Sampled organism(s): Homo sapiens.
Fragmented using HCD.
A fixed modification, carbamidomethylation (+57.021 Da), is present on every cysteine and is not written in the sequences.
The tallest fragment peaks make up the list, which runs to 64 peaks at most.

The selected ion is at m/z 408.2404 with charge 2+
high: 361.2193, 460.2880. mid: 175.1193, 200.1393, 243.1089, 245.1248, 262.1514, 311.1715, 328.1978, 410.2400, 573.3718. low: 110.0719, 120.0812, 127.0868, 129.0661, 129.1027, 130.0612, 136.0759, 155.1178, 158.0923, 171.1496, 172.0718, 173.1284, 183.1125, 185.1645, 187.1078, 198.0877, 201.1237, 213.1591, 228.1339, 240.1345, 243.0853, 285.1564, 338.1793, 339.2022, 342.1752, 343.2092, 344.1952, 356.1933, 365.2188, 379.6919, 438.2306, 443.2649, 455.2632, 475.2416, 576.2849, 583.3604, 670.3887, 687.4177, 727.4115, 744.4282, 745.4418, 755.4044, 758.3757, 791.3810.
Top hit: AGNIVVSR
How sure: high, 99%
Backbone bonds with an ion: 6 of 7; Neutral mass: 814.466 Da; Order not fixed by the main ion series: A1-G2
Ions assigned:
b2 129.0661
y1-NH3 158.0923
GN internal 172.0718
y1 175.1193
IV-CO internal 185.1645
VS internal 187.1078
NI-CO internal 200.1393
IV internal 213.1591
NI internal 228.1339
b3 243.1089
y2-NH3 245.1248
y2 262.1514
GNI internal 285.1564
a4 328.1978
b4-H2O 338.1793
y3-H2O 343.2092
y3-NH3 344.1952
b4 356.1933
y3 361.2193
b5-NH3 438.2306
y4-NH3 443.2649
b5 455.2632
y4 460.2880
y5 573.3718
y6-NH3 670.3887
y6 687.4177
y7-NH3 727.4115